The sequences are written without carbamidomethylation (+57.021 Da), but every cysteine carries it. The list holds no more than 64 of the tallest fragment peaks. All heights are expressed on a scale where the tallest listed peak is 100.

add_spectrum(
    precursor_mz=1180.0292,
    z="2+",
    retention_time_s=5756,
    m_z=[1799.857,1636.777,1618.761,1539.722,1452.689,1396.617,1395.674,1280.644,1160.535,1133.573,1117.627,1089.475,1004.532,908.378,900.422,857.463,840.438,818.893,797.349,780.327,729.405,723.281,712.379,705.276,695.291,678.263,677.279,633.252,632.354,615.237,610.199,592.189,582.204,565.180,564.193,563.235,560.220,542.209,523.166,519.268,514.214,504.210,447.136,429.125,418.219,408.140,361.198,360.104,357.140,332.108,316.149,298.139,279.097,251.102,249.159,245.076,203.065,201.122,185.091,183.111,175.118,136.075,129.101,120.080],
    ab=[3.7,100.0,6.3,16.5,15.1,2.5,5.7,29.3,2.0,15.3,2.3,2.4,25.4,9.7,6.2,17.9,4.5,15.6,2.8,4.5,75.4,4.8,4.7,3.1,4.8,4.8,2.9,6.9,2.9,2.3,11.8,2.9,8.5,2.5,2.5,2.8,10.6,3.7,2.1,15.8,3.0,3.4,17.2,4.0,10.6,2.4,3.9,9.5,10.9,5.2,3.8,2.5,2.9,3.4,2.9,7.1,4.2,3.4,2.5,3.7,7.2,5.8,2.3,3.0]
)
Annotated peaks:
m/z 120.080: immonium F
m/z 136.075: immonium Y
m/z 175.118: y1
m/z 183.111: b2-H2O
m/z 185.091: internal-PS
m/z 201.122: b2
m/z 203.065: internal-SD
m/z 245.076: internal-DE
m/z 251.102: internal-DY-CO
m/z 279.097: internal-DY
m/z 298.139: b3-H2O
m/z 316.149: b3
m/z 332.108: internal-SDE
m/z 357.140: internal-PSGD
m/z 360.104: internal-DED
m/z 361.198: y2
m/z 408.140: internal-EDY
m/z 418.219: y3
m/z 447.136: internal-SDED
m/z 504.210: internal-PSGDF
m/z 519.268: y4
m/z 523.166: internal-DEDY
m/z 542.209: b5-H2O
m/z 560.220: b5
m/z 632.354: y5
m/z 633.252: internal-PSGDFE
m/z 695.291: a6
m/z 705.276: b6-H2O
m/z 712.379: y6-NH3
m/z 723.281: b6
m/z 729.405: y6
m/z 818.893: y14²⁺
m/z 840.438: y7-NH3
m/z 857.463: y7
m/z 900.422: y15²⁺
m/z 1004.532: y8
m/z 1133.573: y9
m/z 1280.644: y10
m/z 1395.674: y11
m/z 1452.689: y12
m/z 1539.722: y13
m/z 1618.761: y14-H2O
m/z 1636.777: y14
Top hit: ISDEDYPSGDFEFQPITGWR
Confidence: 0.99
Calculated monoisotopic mass: 2358.0441 Da
Explained intensity: 86%
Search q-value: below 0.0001
Source protein: Peptidase S49 domain-containing protein (KIW84_010733, A0A9D4YPC1)
Position in protein: 90-109
Taxon: Pisum sativum
Measured neutral mass: 2358.044 Da
Order taken from the database: I1-S2, E4-D5

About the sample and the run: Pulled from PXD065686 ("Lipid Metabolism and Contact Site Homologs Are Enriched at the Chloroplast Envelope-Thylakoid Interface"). The sample originates from Lathyrus oleraceus. Experimental condition: material: chloroplast membrane fraction; extract: sucrose gradient membrane fraction, in-gel tryptic digest. Digestion: trypsin. Analysis was carried out on Orbitrap Eclipse.